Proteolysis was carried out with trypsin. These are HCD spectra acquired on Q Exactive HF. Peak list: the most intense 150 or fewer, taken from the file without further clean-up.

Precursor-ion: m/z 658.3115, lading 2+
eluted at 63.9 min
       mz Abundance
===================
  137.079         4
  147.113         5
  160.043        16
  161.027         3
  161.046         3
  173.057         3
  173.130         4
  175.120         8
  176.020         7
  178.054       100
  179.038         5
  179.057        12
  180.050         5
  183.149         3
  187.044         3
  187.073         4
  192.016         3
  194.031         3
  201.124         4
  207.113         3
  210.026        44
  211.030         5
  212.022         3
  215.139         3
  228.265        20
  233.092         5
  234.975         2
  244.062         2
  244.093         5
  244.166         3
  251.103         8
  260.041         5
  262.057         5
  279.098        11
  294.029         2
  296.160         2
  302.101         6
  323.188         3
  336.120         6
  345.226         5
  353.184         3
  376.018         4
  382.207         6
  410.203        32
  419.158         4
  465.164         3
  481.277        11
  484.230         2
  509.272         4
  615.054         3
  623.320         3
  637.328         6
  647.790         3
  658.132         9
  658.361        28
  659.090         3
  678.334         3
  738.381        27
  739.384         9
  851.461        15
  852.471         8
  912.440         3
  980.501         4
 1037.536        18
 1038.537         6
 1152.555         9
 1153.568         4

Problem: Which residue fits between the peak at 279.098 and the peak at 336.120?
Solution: That is a gap of 57.022, so it matches glycine (G) (residue mass 57.021).

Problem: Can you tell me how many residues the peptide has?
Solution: 11 residues long.

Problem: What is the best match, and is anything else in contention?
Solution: YDGEITYEGLR 99%

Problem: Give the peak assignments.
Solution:
| m/z | ion |
|---|---|
| 175.12 | y1 |
| 251.10 | a2 |
| 279.10 | b2 |
| 302.10 | DGE internal |
| 336.12 | b3 |
| 345.23 | y3 |
| 465.16 | b4 |
| 637.33 | y5 |
| 738.38 | y6 |
| 739.38 | y6 M+1 |
| 851.46 | y7 |
| 852.47 | y7 M+1 |
| 980.50 | y8 |
| 1037.54 | y9 |
| 1038.54 | y9 M+1 |
| 1152.56 | y10 |
| 1153.57 | y10 M+1 |

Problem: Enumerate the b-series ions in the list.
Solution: b2, b3 and b4.

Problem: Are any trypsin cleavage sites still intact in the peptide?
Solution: None.